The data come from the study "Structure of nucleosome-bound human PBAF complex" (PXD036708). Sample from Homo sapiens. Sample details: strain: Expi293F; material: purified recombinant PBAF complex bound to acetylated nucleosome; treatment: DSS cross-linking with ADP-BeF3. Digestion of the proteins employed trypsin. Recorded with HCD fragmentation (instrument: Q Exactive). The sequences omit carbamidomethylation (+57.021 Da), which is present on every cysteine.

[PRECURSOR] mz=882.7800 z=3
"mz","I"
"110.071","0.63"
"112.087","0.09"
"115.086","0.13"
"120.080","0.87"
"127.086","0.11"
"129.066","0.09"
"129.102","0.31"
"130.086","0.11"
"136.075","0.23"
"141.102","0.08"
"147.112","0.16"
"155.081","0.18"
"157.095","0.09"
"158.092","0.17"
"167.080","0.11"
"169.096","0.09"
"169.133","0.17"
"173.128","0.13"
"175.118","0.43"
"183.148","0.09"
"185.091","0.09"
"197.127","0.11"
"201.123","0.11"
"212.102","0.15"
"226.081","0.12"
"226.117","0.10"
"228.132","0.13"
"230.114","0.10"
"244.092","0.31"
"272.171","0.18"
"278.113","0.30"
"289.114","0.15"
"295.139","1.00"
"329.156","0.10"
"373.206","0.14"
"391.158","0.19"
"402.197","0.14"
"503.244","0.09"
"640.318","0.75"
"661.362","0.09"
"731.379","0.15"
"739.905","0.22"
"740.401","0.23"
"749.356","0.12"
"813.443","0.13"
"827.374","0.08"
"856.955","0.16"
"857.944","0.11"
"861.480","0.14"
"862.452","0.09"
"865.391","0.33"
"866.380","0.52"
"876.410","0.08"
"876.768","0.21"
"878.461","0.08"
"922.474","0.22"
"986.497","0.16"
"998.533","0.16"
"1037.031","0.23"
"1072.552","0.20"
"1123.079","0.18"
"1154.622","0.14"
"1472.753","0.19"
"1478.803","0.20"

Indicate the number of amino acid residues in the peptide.
25 amino acid residues.

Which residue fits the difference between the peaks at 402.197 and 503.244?
The step is 101.047; threonine (T) has residue mass 101.048 and matches it.

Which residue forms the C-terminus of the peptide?
It is arginine (R).

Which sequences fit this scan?
SSNLTATQMSFPVQGVHTVAQTVSR, probability 99%

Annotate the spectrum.
110.07 immonium H, 112.09 immonium R-NH3, 120.08 immonium F, 158.09 y1-NH3, 175.12 y1, 289.11 b3, 402.20 b4, 503.24 b5, 661.36 y6, 739.91 y14^2, 740.40 y14^2+i, 813.44 y15^2, 856.96 y16^2, 861.48 y8, 876.77 precursor-H2O^3, 922.47 y17^2, 986.50 y18^2, 998.53 y9, 1037.03 y19^2, 1072.55 y20^2, 1123.08 y21^2, 1154.62 y11, 1478.80 y14